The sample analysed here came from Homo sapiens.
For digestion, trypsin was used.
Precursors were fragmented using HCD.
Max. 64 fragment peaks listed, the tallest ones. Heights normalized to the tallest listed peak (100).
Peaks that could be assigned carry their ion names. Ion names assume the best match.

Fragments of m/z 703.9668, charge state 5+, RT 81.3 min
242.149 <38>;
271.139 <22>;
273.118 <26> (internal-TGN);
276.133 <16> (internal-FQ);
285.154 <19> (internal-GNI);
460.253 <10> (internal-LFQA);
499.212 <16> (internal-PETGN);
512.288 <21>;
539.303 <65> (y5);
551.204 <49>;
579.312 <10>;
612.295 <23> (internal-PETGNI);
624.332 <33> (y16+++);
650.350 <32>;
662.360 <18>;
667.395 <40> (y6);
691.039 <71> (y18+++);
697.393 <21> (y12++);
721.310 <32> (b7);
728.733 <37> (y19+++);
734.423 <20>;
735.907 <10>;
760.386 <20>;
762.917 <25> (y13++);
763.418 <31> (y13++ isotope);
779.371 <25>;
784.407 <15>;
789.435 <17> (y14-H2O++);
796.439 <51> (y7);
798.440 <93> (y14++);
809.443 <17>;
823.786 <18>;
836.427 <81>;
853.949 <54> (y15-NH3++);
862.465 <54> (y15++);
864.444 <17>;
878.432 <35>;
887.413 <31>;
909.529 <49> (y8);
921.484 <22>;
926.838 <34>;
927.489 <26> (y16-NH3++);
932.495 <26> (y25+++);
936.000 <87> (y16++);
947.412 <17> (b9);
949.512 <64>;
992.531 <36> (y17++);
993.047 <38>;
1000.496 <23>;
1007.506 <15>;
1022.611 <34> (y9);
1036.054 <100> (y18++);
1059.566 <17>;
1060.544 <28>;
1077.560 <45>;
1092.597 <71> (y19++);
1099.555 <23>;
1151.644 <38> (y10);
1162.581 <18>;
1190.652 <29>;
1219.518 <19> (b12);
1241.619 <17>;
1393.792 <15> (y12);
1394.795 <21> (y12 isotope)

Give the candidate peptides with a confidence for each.
AVTGYNDPETGNIISLFQAMNKELIEKGHGIR - 99%

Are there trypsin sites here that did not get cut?
2 missed, following K22 and K27.